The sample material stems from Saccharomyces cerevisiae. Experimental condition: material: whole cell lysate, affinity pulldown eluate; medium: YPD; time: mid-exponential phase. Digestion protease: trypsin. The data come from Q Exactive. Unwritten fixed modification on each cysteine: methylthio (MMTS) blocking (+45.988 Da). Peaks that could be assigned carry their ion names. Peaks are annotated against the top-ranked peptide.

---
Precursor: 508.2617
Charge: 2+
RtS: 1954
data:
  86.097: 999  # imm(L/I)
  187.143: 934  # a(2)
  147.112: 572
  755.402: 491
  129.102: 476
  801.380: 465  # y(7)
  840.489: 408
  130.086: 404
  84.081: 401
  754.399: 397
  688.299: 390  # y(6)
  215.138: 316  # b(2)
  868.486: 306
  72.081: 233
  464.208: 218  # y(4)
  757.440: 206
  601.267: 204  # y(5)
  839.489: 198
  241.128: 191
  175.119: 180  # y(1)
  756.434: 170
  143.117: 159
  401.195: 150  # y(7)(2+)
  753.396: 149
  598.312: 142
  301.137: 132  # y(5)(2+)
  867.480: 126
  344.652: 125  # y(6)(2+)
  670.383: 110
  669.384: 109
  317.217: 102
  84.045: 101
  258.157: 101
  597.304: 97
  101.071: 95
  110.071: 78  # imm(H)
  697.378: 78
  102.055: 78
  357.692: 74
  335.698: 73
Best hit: TILSHSSDR - 0.99
Chemical formula: C41H70N14O16 | Monoisotopic mass: 1014.5094 Da | Matched intensity: 41% | Bond coverage: 5 of 8 | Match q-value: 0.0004 | Source protein: Prephenate dehydrogenase [NADP(+)] (TYR1, P20049) | Species: Saccharomyces cerevisiae | Order not shown by the fragments: T1-I2, S6-D8